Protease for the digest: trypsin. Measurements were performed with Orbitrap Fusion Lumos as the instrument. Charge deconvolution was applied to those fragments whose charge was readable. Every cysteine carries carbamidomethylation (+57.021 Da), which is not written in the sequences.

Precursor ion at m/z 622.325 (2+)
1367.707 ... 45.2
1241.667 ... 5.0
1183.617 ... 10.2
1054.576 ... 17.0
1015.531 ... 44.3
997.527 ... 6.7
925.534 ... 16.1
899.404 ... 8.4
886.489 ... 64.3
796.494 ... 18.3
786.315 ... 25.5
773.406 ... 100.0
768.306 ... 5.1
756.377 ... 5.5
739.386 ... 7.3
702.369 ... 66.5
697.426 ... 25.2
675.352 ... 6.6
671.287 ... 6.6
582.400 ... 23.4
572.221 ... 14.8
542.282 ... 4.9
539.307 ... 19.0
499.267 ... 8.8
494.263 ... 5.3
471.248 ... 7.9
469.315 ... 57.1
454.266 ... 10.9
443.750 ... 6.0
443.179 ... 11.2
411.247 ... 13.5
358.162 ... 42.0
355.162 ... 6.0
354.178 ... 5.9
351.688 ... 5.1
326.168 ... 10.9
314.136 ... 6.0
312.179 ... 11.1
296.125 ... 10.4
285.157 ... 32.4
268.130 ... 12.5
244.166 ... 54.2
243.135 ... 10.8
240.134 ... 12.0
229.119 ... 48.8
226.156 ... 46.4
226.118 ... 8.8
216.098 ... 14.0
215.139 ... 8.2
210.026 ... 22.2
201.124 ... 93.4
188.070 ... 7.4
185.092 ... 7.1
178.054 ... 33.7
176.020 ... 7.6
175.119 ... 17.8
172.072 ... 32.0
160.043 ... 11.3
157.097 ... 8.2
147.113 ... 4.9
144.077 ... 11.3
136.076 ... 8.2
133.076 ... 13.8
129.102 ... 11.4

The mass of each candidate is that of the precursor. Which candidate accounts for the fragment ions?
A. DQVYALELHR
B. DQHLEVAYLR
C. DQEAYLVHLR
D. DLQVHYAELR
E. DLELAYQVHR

E, that is, DLELAYQVHR. b and y ions that find a matching peak: 2 for A, 1 for B, 1 for C, 4 for D and 14 for E.

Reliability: almost certain
Peaks accounted for: y6 at 773.406 | a2 at 201.124 | y5 at 702.369 | y7 at 886.489 | b2 at 229.119 | y8 at 1015.531 | b3 at 358.162 | y4 at 539.307 | y1 at 175.119 | y3 at 411.247 | y2 at 312.179 | internal LE at 243.135 | y8-H2O++ at 499.267 | imm(Y) at 136.076 | internal LE-CO at 215.139 | b4 at 471.248 | y8-H2O at 997.527 | y7++ at 443.750 | y6-NH3 at 756.377 | y5++ at 351.688 | b5 at 542.282